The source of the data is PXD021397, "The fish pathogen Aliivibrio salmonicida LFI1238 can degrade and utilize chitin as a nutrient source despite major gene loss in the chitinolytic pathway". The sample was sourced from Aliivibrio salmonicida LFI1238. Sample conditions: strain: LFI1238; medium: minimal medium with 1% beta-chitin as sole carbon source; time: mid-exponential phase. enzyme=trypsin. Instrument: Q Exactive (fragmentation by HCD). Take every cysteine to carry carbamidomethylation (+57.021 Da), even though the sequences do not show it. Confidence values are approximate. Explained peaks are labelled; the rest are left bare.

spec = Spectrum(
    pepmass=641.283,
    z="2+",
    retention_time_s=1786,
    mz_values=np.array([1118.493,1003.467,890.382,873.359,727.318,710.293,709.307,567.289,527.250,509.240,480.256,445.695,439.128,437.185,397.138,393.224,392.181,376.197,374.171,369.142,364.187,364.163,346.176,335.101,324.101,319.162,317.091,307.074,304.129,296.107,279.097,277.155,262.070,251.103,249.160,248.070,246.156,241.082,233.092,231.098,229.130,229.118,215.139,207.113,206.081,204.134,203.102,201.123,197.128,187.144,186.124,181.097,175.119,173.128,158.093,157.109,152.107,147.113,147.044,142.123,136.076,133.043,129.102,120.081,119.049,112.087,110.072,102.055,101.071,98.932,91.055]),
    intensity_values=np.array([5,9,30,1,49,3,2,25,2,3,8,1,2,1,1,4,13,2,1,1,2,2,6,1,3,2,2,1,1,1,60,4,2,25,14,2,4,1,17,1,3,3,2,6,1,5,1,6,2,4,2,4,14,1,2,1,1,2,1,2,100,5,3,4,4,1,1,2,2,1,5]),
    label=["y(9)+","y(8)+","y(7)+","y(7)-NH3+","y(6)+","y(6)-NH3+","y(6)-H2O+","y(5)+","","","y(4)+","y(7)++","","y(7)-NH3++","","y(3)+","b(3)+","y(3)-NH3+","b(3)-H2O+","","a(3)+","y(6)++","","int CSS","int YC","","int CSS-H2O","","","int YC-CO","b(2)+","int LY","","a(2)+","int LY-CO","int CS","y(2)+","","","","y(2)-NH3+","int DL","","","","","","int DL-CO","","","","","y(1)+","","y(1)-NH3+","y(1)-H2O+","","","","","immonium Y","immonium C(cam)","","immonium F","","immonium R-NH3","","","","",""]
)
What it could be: {"YDLYCSSFAR": 0.99}
Elemental formula: C57H80N14O18S
Calculated mass: 1280.5496 Da
Cleavages seen: 9 of 9
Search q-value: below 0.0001
Protein match: Bisucaberin biosynthesis protein C (bibC, B6EP94)
Position in protein: 766-775
Residues whose order the peaks leave open: none